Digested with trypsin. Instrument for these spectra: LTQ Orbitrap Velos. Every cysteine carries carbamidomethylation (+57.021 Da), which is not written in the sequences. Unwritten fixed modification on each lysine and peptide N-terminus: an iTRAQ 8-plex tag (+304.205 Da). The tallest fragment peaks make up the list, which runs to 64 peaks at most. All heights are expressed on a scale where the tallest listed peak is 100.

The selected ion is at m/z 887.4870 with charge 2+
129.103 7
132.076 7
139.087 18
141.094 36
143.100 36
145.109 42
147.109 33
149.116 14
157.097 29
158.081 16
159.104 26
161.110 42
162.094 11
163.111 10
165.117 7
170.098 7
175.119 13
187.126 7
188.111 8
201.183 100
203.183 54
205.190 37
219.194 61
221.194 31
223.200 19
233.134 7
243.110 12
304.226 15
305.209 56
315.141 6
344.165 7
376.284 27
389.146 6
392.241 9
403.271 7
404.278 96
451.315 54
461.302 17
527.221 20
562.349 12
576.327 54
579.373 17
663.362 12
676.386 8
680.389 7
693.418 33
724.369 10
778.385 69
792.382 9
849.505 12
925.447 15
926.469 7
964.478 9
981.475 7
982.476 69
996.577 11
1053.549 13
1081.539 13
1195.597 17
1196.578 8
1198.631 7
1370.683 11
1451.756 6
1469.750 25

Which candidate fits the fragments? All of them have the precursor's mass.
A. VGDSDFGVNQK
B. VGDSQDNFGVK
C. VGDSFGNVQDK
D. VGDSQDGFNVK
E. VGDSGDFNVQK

The answer is A, VGDSDFGVNQK. Matches (b and y ions) = 16 for A, 7 for B, 8 for C, 7 for D and 10 for E.

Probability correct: 0.99
Fragment ions:
m/z 404.278: b1
m/z 778.385: b5
m/z 982.476: b7
m/z 305.209: whole tag
m/z 451.315: y1
m/z 576.327: b3
m/z 693.418: y3
m/z 376.284: a1
m/z 461.302: b2
m/z 579.373: y2
m/z 1195.597: b9
m/z 925.447: b6
m/z 1081.539: b8
m/z 1053.549: a8
m/z 849.505: y5
m/z 663.362: b4
m/z 562.349: y2-NH3
m/z 1370.683: y10
m/z 996.577: y6
m/z 964.478: b7-H2O
m/z 676.386: y3-NH3
m/z 1198.631: y8